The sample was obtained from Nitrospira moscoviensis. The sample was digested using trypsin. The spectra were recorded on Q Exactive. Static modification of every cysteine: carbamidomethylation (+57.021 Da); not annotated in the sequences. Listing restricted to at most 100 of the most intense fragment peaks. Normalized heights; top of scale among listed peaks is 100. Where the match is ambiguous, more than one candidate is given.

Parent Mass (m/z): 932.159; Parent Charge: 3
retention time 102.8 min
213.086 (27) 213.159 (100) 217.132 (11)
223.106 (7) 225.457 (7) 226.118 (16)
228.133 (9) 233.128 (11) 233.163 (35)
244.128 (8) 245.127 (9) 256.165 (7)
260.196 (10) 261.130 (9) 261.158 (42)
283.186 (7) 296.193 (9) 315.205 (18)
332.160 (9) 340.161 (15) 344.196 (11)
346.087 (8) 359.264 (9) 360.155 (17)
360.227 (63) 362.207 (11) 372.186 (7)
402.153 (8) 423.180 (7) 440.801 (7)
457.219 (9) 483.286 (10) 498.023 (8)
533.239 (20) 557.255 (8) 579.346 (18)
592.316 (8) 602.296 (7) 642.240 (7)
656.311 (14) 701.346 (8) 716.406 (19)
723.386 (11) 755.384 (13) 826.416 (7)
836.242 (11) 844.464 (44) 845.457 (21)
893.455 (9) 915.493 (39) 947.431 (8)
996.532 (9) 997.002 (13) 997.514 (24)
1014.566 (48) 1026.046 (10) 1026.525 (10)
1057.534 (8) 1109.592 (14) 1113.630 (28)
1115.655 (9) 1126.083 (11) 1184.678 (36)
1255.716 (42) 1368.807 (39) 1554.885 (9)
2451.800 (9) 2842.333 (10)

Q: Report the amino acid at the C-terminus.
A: Residue: lysine (K).

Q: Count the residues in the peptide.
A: A total of 27 residues.

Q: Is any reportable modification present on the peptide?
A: Negative.

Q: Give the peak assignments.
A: y_2+ +LK 260.196 | y_3+ +V 359.264 | y_5+ +GY 579.346 | y_6+ +H 716.406 | y_8+ +GA 844.464 | y_9+ +A 915.493 | y_10+ +V 1014.566 | y_11+ +V 1113.630 | y_12+ +A 1184.678 | y_13+ +A 1255.716 | y_14+ +L 1368.807 | y_16+ +SV 1554.885 | b_2+ +VI 213.159 | b_3+ +F 360.227 | internal-VAG 228.133 | internal-IF-CO 233.163 | internal-LAA 256.165 | internal-IF 261.158 | internal-FLT-H2O 344.196 | internal-DDD 346.087 | internal-FLT 362.207 | internal-HGYV 457.219

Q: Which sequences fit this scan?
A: {"VIFLTSYADDDSVLAAVVAGAHGYVLK": "secure"}